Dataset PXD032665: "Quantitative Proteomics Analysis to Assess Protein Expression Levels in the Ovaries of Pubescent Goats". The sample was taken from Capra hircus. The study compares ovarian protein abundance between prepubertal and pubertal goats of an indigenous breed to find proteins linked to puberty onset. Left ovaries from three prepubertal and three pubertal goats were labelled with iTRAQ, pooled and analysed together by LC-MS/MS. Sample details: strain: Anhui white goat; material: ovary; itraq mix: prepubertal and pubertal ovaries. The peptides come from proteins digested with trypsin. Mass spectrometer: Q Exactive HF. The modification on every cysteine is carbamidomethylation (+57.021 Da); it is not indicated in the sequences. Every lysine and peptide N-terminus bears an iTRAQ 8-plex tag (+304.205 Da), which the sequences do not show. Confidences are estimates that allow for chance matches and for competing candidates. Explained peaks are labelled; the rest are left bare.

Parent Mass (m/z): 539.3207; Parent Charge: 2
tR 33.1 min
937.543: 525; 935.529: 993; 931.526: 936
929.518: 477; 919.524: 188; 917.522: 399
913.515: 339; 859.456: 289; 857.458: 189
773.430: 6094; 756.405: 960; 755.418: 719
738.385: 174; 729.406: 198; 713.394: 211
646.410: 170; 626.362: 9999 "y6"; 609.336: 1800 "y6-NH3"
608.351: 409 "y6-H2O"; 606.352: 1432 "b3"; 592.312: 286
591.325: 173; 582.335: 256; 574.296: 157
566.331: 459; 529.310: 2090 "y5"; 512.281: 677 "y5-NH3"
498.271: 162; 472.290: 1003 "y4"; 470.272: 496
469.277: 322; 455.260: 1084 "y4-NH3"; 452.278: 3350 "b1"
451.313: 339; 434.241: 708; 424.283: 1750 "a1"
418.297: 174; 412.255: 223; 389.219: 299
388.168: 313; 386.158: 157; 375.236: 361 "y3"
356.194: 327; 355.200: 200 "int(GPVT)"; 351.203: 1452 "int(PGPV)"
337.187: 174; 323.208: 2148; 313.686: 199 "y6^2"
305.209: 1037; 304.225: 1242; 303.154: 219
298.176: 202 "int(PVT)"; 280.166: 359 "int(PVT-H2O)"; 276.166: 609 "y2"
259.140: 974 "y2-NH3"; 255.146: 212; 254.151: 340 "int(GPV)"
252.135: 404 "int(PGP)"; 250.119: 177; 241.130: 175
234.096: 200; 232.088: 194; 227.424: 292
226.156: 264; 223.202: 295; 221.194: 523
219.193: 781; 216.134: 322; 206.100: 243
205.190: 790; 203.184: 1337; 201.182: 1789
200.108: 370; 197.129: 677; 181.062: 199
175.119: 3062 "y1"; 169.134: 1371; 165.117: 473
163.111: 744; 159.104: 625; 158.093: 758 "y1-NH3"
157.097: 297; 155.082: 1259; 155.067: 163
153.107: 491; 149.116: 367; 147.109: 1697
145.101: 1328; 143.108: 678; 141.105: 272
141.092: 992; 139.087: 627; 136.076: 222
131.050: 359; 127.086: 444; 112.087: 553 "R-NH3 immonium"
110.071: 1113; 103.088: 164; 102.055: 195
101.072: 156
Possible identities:
  FPGPVTR (99%)
PTMs: only the fixed ones
Formula: C43[13C]7H80N13[15N]O12
Theoretical neutral mass: 1076.6285 Da
Precursor error: -1.6 ppm
Matched intensity: 42%
Backbone bonds with an ion: 6 of 6
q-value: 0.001
Protein: Immunity related GTPase Q (IRGQ, A0A452E2B2)
Residues: 550-556
Observed mass: 1076.627 Da
Order not shown by the fragments: none